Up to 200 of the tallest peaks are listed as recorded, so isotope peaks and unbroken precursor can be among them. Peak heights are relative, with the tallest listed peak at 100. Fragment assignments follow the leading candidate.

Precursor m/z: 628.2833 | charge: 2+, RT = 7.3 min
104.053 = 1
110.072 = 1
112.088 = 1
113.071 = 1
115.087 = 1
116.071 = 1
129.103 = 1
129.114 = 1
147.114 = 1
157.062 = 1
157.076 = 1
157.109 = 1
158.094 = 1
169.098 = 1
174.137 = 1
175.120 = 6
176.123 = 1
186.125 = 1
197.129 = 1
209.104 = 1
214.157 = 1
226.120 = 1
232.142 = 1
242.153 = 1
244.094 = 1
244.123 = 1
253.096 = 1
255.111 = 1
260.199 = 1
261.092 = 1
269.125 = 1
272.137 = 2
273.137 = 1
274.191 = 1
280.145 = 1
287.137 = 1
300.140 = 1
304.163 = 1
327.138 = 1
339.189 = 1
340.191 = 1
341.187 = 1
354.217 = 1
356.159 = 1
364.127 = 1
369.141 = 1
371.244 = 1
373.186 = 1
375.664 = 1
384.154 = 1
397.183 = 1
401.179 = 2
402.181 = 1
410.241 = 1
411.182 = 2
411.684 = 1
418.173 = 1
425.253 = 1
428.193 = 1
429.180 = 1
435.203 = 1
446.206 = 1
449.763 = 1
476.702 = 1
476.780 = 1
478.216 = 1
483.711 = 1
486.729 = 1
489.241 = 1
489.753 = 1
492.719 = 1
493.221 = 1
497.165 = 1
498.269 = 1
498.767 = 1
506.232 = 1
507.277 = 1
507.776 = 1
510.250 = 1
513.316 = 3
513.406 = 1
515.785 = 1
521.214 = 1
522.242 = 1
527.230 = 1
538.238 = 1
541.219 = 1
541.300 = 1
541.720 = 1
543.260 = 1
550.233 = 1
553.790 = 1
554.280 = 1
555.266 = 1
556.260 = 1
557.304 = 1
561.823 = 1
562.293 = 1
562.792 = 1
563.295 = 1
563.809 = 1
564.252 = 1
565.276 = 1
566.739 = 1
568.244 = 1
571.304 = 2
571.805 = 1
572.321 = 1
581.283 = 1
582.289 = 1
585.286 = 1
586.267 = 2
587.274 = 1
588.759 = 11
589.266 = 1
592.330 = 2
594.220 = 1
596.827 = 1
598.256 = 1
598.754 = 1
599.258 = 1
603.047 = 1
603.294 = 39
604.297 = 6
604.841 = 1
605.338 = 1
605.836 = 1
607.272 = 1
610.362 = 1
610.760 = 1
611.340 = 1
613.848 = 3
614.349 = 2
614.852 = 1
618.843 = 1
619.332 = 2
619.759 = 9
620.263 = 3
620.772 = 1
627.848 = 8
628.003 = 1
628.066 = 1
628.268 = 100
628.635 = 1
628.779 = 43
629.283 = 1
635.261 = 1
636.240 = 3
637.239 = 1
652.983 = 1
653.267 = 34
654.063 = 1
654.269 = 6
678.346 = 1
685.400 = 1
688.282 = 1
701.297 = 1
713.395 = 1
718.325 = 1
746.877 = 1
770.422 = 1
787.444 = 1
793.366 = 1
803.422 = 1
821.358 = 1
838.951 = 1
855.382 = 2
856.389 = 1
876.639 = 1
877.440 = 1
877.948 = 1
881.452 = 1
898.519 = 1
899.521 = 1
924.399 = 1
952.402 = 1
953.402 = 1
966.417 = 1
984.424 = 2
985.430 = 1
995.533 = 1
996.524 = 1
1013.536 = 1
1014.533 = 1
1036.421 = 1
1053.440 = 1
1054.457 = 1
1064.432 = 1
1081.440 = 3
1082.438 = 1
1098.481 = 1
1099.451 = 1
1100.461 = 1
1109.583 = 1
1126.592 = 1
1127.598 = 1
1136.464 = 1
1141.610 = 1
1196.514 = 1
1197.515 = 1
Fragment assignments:
| m/z | ion |
|---|---|
| 175.120 | y1 |
| 304.163 | y2 |
| 435.203 | y3 |
| 603.294 | y5 |
| 718.325 | y6 |
| 855.382 | y7 |
| 428.193 | y7 2+ |
| 984.424 | y8 |
| 492.719 | y8 2+ |
| 1099.451 | y9 |
| 550.233 | y9 2+ |
| 272.137 | b2 |
| 401.179 | b3 |
| 538.238 | b4 |
| 653.267 | b5 |
| 327.138 | b5 2+ |
| 375.664 | b6 2+ |
| 821.358 | b7 |
| 411.182 | b7 2+ |
| 952.402 | b8 |
| 476.702 | b8 2+ |
| 1081.440 | b9 |
| 541.219 | b9 2+ |
| 157.109 | y1-H2O |
| 158.094 | y1-NH3 |
| 287.137 | y2-NH3 |
| 418.173 | y3-NH3 |
| 585.286 | y5-H2O |
| 586.267 | y5-NH3 |
| 701.297 | y6-NH3 |
| 966.417 | y8-H2O |
| 483.711 | y8-H2O 2+ |
| 255.111 | b2-NH3 |
| 384.154 | b3-NH3 |
| 521.214 | b4-NH3 |
| 635.261 | b5-H2O |
| 636.240 | b5-NH3 |
| 129.114 | a1 |
| 373.186 | a3 |
| 793.366 | a7 |
| 924.399 | a8 |
| 1053.440 | a9 |
| 169.098 | internal PA |
| 253.096 | internal HD |
| 261.092 | internal ME |
| 300.140 | internal PAM |
| 429.180 | internal PAME |
| 497.165 | internal DEHD |
| 104.053 | imm(M) |
| 110.072 | imm(H) |
| 112.088 | imm(R-NH3) |
| 176.123 | y1 M+1 |
| 273.137 | b2 M+1 |
| 402.181 | b3 M+1 |
| 411.684 | b7 2+ M+1 |
| 493.221 | y8 2+ M+1 |
| 541.720 | b9 2+ M+1 |
| 587.274 | y5-NH3 M+1 |
| 604.297 | y5 M+1 |
| 637.239 | b5-NH3 M+1 |
| 654.269 | b5 M+1 |
| 856.389 | y7 M+1 |
| 953.402 | b8 M+1 |
| 985.430 | y8 M+1 |
| 1082.438 | b9 M+1 |
| 1100.461 | y9 M+1 |
Matches:
  RDEHDPAMER 99%
Calculated monoisotopic mass: 1254.5411 Da
Error: +8.7 ppm
Matched intensity: 36%
Backbone bonds with an ion: 9 of 9
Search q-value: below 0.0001
From protein: 3-octaprenyl-4-hydroxybenzoate carboxy-lyase family protein (DVU_2320, Q729N0)
Residues: 500-509
Organism: Nitratidesulfovibrio vulgaris
Residues whose order the peaks leave open: none

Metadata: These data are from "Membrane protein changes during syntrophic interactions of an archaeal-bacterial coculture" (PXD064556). Species listed for the study: Nitratidesulfovibrio vulgaris str. Hildenborough and Methanococcus maripaludis S2. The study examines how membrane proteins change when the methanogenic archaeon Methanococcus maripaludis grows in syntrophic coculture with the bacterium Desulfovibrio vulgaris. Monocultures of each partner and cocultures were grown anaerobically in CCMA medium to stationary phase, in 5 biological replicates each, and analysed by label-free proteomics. Proteins were digested with trypsin. Instrument: Orbitrap Exploris 480, HCD.